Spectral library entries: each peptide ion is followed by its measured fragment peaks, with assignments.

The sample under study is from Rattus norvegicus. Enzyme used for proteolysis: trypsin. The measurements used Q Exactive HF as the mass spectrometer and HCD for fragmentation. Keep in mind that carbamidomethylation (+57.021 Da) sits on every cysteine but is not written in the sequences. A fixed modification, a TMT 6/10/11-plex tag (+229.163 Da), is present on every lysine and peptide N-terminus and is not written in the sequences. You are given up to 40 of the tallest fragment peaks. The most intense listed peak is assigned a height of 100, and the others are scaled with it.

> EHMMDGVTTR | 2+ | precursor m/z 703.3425
m/z 101.071 h 10
m/z 110.071 h 35 ann immonium H
m/z 175.120 h 44 ann y1
m/z 178.052 h 29
m/z 230.171 h 70 ann tag ion
m/z 248.181 h 46
m/z 260.038 h 11
m/z 304.308 h 23
m/z 331.216 h 14 ann a1
m/z 359.209 h 37 ann b1
m/z 376.272 h 17
m/z 413.283 h 13
m/z 458.272 h 20 ann y4-H2O
m/z 465.704 h 13 ann b6^2
m/z 473.329 h 10
m/z 496.270 h 21 ann b2
m/z 527.776 h 19
m/z 533.305 h 100 ann y5
m/z 534.299 h 21
m/z 539.338 h 12
m/z 557.320 h 13
m/z 622.366 h 11
m/z 627.308 h 19 ann b3
m/z 639.333 h 12
m/z 655.324 h 10
m/z 658.373 h 16
m/z 675.373 h 11
m/z 686.367 h 16
m/z 695.314 h 11
m/z 789.426 h 18
m/z 873.376 h 60 ann b5
m/z 910.404 h 21 ann y8
m/z 976.004 h 12
m/z 1029.458 h 12 ann b7
m/z 1047.464 h 16 ann y9
m/z 1247.551 h 21
m/z 1248.525 h 31
m/z 1249.546 h 25
m/z 1250.523 h 24
m/z 1251.543 h 13
Posterior probability: 0.99